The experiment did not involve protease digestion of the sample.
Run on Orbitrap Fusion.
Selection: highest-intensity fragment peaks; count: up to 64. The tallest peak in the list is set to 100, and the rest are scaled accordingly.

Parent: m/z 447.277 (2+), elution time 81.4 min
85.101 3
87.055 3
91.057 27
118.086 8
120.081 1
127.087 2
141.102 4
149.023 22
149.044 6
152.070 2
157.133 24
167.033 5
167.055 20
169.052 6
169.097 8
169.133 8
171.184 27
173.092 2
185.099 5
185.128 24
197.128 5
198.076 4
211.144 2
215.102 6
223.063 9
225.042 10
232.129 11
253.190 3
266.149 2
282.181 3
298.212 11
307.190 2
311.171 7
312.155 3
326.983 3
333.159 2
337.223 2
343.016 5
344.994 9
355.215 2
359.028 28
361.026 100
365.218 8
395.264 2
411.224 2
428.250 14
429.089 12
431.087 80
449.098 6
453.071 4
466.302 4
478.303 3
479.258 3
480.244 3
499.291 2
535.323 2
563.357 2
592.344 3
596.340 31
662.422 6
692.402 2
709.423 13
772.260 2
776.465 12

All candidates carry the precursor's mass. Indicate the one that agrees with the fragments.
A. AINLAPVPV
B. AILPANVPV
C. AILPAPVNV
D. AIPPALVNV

AILPAPVNV (C). Matched b and y fragment ions: 4 for A, 10 for B, 13 for C and 8 for D.

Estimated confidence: 99%
Annotated peaks:
ion	m/z
y6	596.340
a2	157.133
b2	185.128
y4	428.250
y7	709.423
b8	776.465
y2	232.129
b3	298.212
internal PAPV	365.218
y1	118.086
internal PVN	311.171
b7	662.422
y2-17	215.102
b5	466.302
internal LPA	282.181
N immonium	87.055
internal PAPVN	479.258
internal PAP	266.149
b4	395.264
y7-17	692.402
y4-17	411.224
y5	499.291
b6	563.357